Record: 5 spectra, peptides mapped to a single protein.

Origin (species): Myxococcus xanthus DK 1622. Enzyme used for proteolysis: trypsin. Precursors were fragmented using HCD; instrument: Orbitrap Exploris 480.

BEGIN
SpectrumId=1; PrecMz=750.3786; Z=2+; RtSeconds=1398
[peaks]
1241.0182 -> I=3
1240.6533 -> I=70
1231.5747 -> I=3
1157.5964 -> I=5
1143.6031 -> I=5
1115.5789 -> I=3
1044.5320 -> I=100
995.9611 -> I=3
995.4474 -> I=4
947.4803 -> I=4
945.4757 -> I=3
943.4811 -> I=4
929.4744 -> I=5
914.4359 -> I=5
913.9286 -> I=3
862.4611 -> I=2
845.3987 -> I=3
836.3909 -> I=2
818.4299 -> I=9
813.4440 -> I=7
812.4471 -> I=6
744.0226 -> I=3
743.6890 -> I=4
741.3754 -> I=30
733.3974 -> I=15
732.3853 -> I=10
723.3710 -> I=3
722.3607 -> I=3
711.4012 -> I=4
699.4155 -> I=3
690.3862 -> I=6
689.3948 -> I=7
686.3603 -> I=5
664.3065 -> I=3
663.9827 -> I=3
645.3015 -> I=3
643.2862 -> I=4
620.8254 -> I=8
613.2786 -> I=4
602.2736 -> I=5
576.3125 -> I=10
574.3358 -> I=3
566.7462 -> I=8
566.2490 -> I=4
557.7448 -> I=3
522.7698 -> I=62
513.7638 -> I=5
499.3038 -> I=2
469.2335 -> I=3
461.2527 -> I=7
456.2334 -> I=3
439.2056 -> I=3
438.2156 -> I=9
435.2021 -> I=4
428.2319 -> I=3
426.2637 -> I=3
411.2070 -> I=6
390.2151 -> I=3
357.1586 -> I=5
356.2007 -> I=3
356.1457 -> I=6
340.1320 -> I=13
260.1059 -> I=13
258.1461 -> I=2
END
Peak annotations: 258.1461 (int LGS), 260.1059 (b2), 340.1320 (b3-NH3), 356.1457 (int PEE), 357.1586 (b3), 428.2319 (a4), 438.2156 (b4-H2O), 439.2056 (b4-NH3), 456.2334 (b4), 513.7638 (y10-H2O++), 522.7698 (y10++), 576.3125 (y6), 613.2786 (int PEELGS), 620.8254 (y12++), 664.3065 (b6-H2O), 689.3948 (y7), 741.3754 (precursor-H2O++), 818.4299 (y8), 929.4744 (y9-H2O), 947.4803 (y9), 1044.5320 (y10), 1143.6031 (y11), 1240.6533 (y12)
What it could be:
- QMPVPEELGSGTVR | 99%

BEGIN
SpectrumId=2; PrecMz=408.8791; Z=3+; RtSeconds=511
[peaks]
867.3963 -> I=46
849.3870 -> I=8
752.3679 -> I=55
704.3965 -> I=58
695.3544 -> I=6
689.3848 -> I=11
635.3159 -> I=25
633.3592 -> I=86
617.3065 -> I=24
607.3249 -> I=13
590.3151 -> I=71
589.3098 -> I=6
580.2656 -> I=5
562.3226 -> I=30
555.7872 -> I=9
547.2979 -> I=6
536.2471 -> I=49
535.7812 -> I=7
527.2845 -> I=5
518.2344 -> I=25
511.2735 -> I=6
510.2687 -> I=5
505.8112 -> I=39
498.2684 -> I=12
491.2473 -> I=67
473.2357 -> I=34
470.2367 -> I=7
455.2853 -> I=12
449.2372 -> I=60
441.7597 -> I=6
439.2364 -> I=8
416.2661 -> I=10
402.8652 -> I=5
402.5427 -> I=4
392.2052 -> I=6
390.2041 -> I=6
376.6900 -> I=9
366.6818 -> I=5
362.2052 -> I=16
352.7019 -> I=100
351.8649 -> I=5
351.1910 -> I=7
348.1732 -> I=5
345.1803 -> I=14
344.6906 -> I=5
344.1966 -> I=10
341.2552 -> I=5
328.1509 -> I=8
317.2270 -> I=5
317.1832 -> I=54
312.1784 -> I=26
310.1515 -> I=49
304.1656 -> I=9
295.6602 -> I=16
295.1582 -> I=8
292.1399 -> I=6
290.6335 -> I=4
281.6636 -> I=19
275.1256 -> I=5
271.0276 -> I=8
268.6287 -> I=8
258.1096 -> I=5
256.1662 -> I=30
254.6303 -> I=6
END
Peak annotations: 268.6287 (b5++), 292.1399 (b3-H2O), 295.6602 (y5++), 310.1515 (b3), 328.1509 (int TPE), 344.1966 (y3-H2O), 345.1803 (y3-NH3), 362.2052 (y3), 449.2372 (y8-H2O++), 473.2357 (y4-H2O), 491.2473 (y4), 518.2344 (b5-H2O), 536.2471 (b5), 590.3151 (y5), 607.3249 (a6), 617.3065 (b6-H2O), 635.3159 (b6), 689.3848 (y6)
What it could be:
- AHTPEVVEQSK | 99%

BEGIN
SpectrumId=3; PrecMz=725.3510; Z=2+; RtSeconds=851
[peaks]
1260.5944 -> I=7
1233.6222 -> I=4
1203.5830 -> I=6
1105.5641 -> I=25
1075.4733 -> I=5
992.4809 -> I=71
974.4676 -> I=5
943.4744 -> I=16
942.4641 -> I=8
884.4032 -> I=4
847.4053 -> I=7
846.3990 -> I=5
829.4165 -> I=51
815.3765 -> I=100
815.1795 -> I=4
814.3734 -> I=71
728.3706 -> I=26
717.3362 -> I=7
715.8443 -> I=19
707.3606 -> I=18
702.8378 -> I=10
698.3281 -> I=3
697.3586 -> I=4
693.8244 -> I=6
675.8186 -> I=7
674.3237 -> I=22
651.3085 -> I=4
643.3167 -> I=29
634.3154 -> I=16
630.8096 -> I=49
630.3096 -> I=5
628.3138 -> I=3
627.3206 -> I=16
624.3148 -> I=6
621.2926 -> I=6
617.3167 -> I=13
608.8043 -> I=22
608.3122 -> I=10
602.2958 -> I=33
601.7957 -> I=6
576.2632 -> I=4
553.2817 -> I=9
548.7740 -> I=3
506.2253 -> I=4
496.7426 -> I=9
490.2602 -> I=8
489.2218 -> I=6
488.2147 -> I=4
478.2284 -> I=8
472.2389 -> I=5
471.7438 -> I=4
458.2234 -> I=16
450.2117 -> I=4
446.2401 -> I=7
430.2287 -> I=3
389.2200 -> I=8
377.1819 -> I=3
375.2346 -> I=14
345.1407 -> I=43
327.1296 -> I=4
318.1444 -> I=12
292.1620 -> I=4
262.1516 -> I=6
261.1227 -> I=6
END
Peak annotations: 262.1516 (y2), 327.1296 (b3-H2O), 345.1407 (b3), 375.2346 (y3), 430.2287 (a4), 458.2234 (b4), 490.2602 (y4), 496.7426 (y8++), 553.2817 (y9++), 608.3122 (y10-H2O++), 608.8043 (y10-NH3++), 617.3167 (y10++), 621.2926 (b5), 627.3206 (y5), 728.3706 (y6), 829.4165 (y7), 974.4676 (y8-H2O), 992.4809 (y8), 1075.4733 (b9), 1105.5641 (y9), 1233.6222 (y10)
What it could be:
- TDQLYTTHDISR | 99%

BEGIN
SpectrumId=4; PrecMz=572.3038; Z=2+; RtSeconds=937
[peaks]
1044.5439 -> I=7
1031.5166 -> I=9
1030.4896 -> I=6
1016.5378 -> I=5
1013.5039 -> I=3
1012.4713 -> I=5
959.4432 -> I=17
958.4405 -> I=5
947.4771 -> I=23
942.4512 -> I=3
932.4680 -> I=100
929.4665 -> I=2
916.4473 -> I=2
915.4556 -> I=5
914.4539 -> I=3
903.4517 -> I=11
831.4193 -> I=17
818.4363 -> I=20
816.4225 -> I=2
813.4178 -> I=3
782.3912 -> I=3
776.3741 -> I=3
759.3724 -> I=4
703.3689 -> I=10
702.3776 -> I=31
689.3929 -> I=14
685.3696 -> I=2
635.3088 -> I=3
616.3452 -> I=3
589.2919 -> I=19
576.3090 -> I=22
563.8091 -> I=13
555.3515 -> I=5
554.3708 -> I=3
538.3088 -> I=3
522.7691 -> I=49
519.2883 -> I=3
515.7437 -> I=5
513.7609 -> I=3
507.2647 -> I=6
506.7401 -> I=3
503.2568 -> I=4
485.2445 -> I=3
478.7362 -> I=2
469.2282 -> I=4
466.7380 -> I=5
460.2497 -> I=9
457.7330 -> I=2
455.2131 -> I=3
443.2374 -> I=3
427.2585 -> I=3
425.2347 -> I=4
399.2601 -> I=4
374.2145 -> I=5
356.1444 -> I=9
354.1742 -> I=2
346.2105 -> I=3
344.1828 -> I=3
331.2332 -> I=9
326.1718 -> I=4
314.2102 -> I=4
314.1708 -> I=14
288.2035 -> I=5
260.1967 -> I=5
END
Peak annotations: 326.1718 (b3), 356.1444 (int PEE), 455.2131 (b4), 469.2282 (int PEEL), 513.7609 (y10-H2O++), 519.2883 (y5), 522.7691 (y10++), 576.3090 (y6), 689.3929 (y7), 818.4363 (y8), 929.4665 (y9-H2O), 947.4771 (y9)
What it could be:
- VPEELGSGTVR | 99%

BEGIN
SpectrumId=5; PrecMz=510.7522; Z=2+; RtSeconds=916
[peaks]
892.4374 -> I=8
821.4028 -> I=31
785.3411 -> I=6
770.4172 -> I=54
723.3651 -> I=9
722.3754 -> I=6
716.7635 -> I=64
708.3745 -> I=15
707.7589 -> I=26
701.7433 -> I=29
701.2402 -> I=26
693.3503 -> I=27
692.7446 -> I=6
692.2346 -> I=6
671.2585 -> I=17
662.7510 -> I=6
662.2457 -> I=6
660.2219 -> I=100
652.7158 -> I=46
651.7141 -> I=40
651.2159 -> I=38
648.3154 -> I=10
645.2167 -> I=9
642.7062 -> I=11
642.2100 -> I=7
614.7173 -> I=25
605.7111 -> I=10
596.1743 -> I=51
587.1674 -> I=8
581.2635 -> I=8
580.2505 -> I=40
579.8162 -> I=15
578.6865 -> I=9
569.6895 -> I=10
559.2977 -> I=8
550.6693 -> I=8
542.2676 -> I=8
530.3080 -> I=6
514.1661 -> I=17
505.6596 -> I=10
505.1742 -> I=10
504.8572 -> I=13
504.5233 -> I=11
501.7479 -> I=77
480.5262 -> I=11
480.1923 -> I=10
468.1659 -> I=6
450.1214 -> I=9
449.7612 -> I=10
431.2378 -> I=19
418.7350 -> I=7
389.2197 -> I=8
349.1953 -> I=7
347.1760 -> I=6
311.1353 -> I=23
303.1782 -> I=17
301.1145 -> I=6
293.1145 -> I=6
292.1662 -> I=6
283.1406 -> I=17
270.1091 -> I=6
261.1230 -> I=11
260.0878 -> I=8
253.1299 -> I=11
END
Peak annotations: 311.1353 (b4-NH3), 347.1760 (y6++), 349.1953 (y3), 501.7479 (precursor-H2O++), 580.2505 (y5), 693.3503 (y6), 785.3411 (b8-H2O), 821.4028 (y8), 892.4374 (y9)
What it could be:
- QAGALAC[+57.0215]MAK | 98%

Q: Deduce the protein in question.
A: DNA-binding response regulator (MXAN_1093, Q1DDC0).

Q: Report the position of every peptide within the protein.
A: TDQLYTTHDISR (10-21), QMPVPEELGSGTVR (64-77), VPEELGSGTVR (67-77), AHTPEVVEQSK (160-170), QAGALACMAK (171-180).

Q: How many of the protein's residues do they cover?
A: 47 out of 201 residues (23%).